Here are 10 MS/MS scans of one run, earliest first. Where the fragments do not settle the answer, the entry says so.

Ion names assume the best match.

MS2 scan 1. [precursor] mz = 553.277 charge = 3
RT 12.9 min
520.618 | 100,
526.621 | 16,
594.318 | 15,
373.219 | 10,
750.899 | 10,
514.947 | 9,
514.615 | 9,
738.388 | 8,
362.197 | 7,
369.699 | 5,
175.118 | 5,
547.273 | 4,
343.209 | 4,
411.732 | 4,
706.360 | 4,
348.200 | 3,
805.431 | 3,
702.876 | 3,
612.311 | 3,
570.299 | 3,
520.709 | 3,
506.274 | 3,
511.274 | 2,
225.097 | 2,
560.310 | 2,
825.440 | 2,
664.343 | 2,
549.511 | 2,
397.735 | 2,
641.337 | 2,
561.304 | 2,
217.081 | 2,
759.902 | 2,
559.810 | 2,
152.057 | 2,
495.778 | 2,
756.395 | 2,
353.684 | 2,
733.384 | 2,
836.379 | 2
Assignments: parent-H3PO4^3+ at 520.618 | b11-H3PO4^2+ at 594.318 | y3 at 373.219 | y7-H3PO4 at 738.388 | b6^2+ at 362.197 | y7-H3PO4^2+ at 369.699 | y1 at 175.118 | parent-H2O^3+ at 547.273 | b7^2+ at 411.732 | b6-NH3 at 706.360 | b7-NH3 at 805.431 | y5-H3PO4 at 570.299 | b10^2+ M+1 at 560.310 | y6-H3PO4 at 641.337 | internal SE at 217.081 | b10^2+ at 559.810 | b9^2+ at 495.778 | b6-NH3^2+ at 353.684 | y7 at 836.379
Putative peptide: RPRPSEVPAQS[+79.9663]PTR (prob. 0.99)
Precursor neutral mass: 1656.809 Da

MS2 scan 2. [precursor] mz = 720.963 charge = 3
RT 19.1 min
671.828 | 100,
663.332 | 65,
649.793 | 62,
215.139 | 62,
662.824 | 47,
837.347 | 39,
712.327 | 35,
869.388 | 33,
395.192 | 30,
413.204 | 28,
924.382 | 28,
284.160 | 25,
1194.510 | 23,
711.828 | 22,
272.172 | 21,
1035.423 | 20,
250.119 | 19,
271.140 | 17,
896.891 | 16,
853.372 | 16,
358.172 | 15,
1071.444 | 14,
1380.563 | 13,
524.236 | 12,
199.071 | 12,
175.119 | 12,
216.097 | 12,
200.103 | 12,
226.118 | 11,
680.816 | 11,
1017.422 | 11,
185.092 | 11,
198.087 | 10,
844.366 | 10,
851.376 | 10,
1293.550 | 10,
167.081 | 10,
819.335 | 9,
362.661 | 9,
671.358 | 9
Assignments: y2 at 215.139 | y8-H3PO4 at 869.388 | y4-H3PO4 at 413.204 | y3-H3PO4 at 284.160 | b12 at 1194.510 | b3 at 271.140 | y17-H3PO4^2+ at 896.891 | y16-H3PO4^2+ at 853.372 | b4 at 358.172
Putative peptide: AAQSPQQHSSGDPTEEES[+79.9663]PV (prob. 0.75) / AAQSPQQHSSGDPT[+79.9663]EEESPV (prob. 0.10)
These differ only in where the modification sits.
Precursor neutral mass: 2159.867 Da

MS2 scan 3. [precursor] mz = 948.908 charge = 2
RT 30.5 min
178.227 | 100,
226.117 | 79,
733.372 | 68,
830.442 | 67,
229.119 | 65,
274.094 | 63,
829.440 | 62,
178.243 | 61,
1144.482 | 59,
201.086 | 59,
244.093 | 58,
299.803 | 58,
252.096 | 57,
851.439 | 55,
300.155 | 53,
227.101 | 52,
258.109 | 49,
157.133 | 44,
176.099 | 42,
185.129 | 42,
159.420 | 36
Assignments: y7 at 829.440 | b3 at 300.155 | a2 at 157.133 | b2 at 185.129
Putative peptide: ALDIDS[+79.9663]DEEPEAKEQK (prob. 0.60)
Precursor neutral mass: 1895.801 Da

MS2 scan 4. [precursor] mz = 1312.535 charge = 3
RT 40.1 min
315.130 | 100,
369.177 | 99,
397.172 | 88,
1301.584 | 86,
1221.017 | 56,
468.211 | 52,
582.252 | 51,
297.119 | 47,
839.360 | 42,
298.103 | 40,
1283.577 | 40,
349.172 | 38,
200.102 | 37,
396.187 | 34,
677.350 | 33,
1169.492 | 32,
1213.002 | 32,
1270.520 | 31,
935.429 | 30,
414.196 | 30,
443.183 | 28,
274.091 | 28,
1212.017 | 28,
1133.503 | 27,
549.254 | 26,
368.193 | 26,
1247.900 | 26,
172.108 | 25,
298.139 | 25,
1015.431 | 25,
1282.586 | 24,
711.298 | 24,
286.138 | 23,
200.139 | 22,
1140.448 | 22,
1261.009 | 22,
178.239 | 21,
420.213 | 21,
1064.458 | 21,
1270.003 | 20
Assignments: b3 at 315.130 | b4-NH3 at 397.172 | y12-H3PO4 at 1301.584 | y8^2+ at 468.211 | b6-H2O at 582.252 | b3-H2O at 297.119 | b8-NH3 at 839.360 | b3-NH3 at 298.103 | b12-NH3 at 1283.577 | y3 at 349.172 | b2 at 200.102 | b4-H2O at 396.187 | y6 at 677.350 | b11-H2O at 1169.492 | y8 at 935.429 | b4 at 414.196 | y10-H3PO4 at 1133.503 | y5 at 549.254 | a2 at 172.108 | internal PAE at 298.139 | b12-H2O at 1282.586 | b7-NH3 at 711.298 | internal ADV at 286.138 | internal AK at 200.139 | y4 at 420.213 | y9 at 1064.458
Putative peptide: QADVADQQTTELPAENGETENQS[+79.9663]PAS[+79.9663]EEEKEAKSD (prob. 0.80) / QADVADQQTTELPAENGET[+79.9663]ENQSPAS[+79.9663]EEEKEAKSD (prob. 0.05)
These differ only in where the modification sits.
Precursor neutral mass: 3934.583 Da

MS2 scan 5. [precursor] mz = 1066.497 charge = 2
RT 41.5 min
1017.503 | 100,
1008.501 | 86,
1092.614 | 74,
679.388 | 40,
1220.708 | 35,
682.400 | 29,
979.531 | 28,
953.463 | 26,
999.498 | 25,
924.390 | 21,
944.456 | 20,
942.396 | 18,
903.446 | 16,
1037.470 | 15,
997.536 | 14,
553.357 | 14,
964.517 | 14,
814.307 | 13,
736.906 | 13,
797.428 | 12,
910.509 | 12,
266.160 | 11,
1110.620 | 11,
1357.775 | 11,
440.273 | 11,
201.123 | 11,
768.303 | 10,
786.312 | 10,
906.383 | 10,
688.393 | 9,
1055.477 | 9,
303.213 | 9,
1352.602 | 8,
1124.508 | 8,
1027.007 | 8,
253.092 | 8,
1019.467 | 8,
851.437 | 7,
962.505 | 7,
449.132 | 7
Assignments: parent-H3PO4^2+ at 1017.503 | y9-H3PO4 at 1092.614 | y11-H3PO4^2+ at 679.388 | y10-H3PO4 at 1220.708 | y5 at 682.400 | y8-H3PO4 at 979.531 | b8-H2O at 924.390 | b16-H3PO4^2+ at 944.456 | b8 at 942.396 | y15-H3PO4^2+ at 903.446 | b9-H2O at 1037.470 | y4 at 553.357 | b7 at 814.307 | y12-H3PO4^2+ at 736.906 | y6 at 797.428 | y7 at 910.509 | internal HK at 266.160 | y11-H3PO4 at 1357.775 | y3 at 440.273 | a2 at 201.123 | a7 at 786.312 | b15-H2O^2+ at 906.383 | b9 at 1055.477 | y2 at 303.213 | b12-H3PO4 at 1352.602 | b10-H3PO4 at 1124.508 | internal DH at 253.092 | internal SMDD at 449.132
Putative peptide: EVSMDDHKLS[+79.9663]LDELHRK (prob. 0.99)
Precursor neutral mass: 2130.979 Da

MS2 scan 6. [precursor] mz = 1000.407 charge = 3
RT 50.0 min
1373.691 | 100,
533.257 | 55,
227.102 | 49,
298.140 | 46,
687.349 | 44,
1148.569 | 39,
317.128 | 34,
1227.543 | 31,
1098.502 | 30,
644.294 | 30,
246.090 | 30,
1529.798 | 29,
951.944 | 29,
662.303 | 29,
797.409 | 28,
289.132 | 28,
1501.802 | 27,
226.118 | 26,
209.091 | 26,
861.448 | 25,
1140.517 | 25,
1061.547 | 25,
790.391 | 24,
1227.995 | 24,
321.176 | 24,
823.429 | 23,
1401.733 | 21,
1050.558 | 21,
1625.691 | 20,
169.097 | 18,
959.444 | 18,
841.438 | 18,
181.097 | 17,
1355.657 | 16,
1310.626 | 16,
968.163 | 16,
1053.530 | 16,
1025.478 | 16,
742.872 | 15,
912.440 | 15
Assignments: b4 at 317.128 | y11 at 1227.543 | y10 at 1098.502 | b3 at 246.090 | y7 at 797.409 | a4 at 289.132 | y8 at 912.440
Putative peptide: MGGAITAASC[+57.0215]NHSSS[+79.9663]MEEGEDSTFVTSR (prob. 0.15) / MGGAITAAS[+79.9663]C[+57.0215]NHSSSMEEGEDSTFVTSR (prob. 0.10) / MGGAITAASC[+57.0215]NHSS[+79.9663]SMEEGEDSTFVTSR (prob. 0.10) / MGGAITAASC[+57.0215]NHS[+79.9663]SSMEEGEDSTFVTSR (prob. 0.10)
These differ only in where the modification sits.
Precursor neutral mass: 2998.199 Da

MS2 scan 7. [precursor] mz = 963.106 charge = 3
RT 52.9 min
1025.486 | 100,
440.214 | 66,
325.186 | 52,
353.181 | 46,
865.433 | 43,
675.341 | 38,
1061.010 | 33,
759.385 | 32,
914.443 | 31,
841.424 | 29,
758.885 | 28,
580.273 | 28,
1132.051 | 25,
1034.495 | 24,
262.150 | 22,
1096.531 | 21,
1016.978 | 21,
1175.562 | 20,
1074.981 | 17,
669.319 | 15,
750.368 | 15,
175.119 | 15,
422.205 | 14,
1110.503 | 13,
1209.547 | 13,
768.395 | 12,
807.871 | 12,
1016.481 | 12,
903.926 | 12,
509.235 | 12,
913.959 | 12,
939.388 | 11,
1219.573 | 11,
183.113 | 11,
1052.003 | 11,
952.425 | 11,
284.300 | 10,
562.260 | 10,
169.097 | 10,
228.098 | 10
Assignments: y19-H3PO4^2+ at 1025.486 | b5 at 440.214 | a4 at 325.186 | b4 at 353.181 | y6 at 675.341 | y20-H3PO4^2+ at 1061.010 | y14-H3PO4^2+ M+1 at 759.385 | y8-H3PO4 at 841.424 | y14-H3PO4^2+ at 758.885 | b7-H2O at 580.273 | y22-H3PO4^2+ at 1132.051 | y21-H3PO4^2+ at 1096.531 | y23-H3PO4^2+ at 1175.562 | b8 at 669.319 | y1 at 175.119 | b5-H2O at 422.205 | y14^2+ at 807.871 | b6-H2O at 509.235 | y8 at 939.388 | y17^2+ at 952.425 | internal AP at 169.097
Putative peptide: [-17.0265]-QAGLSSAAAPFSSDSPRPTHPS[+79.9663]PQSSTR (prob. 0.90)
Precursor neutral mass: 2886.296 Da

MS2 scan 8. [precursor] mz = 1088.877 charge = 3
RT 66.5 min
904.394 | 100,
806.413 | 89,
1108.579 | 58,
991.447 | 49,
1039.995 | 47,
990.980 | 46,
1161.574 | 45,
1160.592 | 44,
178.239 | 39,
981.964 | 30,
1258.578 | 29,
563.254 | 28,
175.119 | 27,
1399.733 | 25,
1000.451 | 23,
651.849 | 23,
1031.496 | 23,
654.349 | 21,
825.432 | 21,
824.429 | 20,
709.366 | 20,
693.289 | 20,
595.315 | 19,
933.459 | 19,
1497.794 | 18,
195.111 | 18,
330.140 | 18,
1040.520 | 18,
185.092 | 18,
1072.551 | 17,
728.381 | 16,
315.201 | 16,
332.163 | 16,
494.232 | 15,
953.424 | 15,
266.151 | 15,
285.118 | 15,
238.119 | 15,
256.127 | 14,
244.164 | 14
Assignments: y8 at 904.394 | y8-H3PO4 at 806.413 | b10 at 1108.579 | y12-H3PO4 at 1160.592 | y20^2+ at 981.964 | y12 at 1258.578 | b13 at 1399.733 | b12^2+ at 651.849 | y7-H3PO4 at 709.366 | y6 at 693.289 | y6-H3PO4 at 595.315 | internal PP at 195.111 | internal SP at 185.092 | b3 at 332.163 | internal PNGPQ at 494.232 | internal PPA at 266.151 | internal PAS-H2O at 238.119 | internal PAS at 256.127 | y2 at 244.164
Putative peptide: LMSLLTSPHQPPPPPPASASPSAVPNGPQS[+79.9663]PK (prob. 0.90)
Precursor neutral mass: 3263.609 Da

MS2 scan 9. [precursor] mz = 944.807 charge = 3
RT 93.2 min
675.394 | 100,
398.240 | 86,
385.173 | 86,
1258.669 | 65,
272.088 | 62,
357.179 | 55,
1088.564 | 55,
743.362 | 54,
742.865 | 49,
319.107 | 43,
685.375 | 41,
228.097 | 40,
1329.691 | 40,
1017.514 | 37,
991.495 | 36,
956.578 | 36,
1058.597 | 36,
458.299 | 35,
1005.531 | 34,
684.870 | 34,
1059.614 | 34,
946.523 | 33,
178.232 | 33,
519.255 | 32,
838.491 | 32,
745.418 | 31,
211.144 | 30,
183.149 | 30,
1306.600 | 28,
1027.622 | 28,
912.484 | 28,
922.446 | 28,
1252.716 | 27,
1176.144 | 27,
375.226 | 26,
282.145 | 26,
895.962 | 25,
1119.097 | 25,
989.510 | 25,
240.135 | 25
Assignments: b4-H3PO4 at 385.173 | b3-H3PO4 at 272.088 | internal QEV at 357.179 | b9-H3PO4 at 991.495 | y9 at 1058.597 | y6 at 745.418 | b11-H3PO4 at 1306.600 | y3 at 375.226 | y18^2+ at 1119.097
Putative peptide: S[+79.9663]DSLILDHQWELEKLSLLQEVEK (prob. 0.80) / SDS[+79.9663]LILDHQWELEKLSLLQEVEK (prob. 0.10)
These differ only in where the modification sits.
Precursor neutral mass: 2831.399 Da

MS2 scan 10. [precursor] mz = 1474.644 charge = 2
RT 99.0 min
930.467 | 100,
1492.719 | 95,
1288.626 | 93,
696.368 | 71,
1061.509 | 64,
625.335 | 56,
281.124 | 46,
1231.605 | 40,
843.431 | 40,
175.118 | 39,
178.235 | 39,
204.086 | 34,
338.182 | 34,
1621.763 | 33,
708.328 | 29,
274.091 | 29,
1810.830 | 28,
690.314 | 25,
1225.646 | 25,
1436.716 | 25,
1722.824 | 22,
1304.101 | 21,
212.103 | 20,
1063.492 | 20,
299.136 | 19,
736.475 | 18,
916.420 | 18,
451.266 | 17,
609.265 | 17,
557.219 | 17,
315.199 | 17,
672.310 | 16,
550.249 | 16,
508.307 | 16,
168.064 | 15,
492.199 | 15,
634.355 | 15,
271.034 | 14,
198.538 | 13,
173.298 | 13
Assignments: y8 at 930.467 | y14 at 1492.719 | y12 at 1288.626 | y6 at 696.368 | y9 at 1061.509 | y5 at 625.335 | internal PNS-H2O at 281.124 | y11 at 1231.605 | y7 at 843.431 | y1 at 175.118 | y2 at 338.182 | y15 at 1621.763 | y16 at 1722.824 | internal PN at 212.103 | internal PNS at 299.136 | y3 at 451.266
Putative peptide: ASS[+79.9663]PNSTVSNNSTEGFGGIMSFASSLYR (prob. 0.35) / ASSPNS[+79.9663]TVSNNSTEGFGGIMSFASSLYR (prob. 0.15) / ASSPNST[+79.9663]VSNNSTEGFGGIMSFASSLYR (prob. 0.10) / ASSPNSTVS[+79.9663]NNSTEGFGGIMSFASSLYR (prob. 0.10)
These differ only in where the modification sits.
Precursor neutral mass: 2947.273 Da

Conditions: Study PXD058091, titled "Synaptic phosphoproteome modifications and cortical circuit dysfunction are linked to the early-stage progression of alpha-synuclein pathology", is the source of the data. The biological source of the sample is Mus musculus. The sample: strain: C57; material: sensorimotor cortex homogenate; treatment: alpha-synuclein preformed fibrils; time: 3 months post-injection; extract: phosphopeptide enrichment (PolyMAC). enzyme=trypsin. Spectra from Orbitrap Fusion Lumos, fragmentation method HCD.